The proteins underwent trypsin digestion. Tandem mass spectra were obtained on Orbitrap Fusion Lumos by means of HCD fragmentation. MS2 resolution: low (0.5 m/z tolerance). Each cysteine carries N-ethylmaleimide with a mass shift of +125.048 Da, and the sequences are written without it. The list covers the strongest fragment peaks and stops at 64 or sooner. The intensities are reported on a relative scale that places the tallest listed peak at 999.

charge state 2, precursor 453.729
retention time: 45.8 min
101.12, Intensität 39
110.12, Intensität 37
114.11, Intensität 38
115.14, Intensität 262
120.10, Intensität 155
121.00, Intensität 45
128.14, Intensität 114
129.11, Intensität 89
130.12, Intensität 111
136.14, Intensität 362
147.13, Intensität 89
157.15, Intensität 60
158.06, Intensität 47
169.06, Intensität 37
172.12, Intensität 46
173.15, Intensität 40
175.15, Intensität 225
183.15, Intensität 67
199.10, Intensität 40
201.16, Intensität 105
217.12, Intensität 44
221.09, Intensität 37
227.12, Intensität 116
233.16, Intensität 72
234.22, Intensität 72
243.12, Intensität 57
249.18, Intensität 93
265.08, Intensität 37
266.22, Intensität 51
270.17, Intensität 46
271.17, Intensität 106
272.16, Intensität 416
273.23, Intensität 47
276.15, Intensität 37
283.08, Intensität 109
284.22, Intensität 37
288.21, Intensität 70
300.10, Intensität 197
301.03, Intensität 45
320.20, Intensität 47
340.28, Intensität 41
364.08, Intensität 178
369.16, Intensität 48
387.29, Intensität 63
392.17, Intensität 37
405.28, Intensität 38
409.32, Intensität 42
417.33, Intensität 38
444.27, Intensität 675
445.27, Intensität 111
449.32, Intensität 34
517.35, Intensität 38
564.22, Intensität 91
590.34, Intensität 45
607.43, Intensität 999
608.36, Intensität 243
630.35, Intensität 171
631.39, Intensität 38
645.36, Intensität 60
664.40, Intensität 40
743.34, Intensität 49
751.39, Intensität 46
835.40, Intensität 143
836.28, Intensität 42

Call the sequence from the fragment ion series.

The precursor m/z of 453.729 at charge 2+ translates to a neutral mass of 905.443 Da.

From a start of water plus a proton (19.018), the y ions read from the C-terminal end:
y1 175.15: +156.13 = R
y2 288.21: +113.06 = L/I
y3 387.29: +99.08 = V
y4 444.27: +56.98 = G
y5 607.43: +163.16 = Y
y6 835.40: +227.97 = C(+125.05)
Remaining mass between the last y ion and MH+: 71.05 = A

ACYGVLR, calculated mass 905.443 Da, is the peptide that was matched. The steps do not tell L from I, so the letters chosen there are not shown by the ladders.

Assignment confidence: firm
Matched peaks:
ion	m/z
y_1	175.15
y_2	288.21
y_3	387.29
y_4	444.27
y_5	607.43
y_6	835.40
b_2	300.10
y_1-H2O	157.15
y_2-H2O	270.17
y_2-NH3	271.17
y_5-NH3	590.34
b_2-NH3	283.08
a_2	272.16
imm(Y)	136.14
y_4+i	445.27
y_5+i	608.36
y_6+i	836.28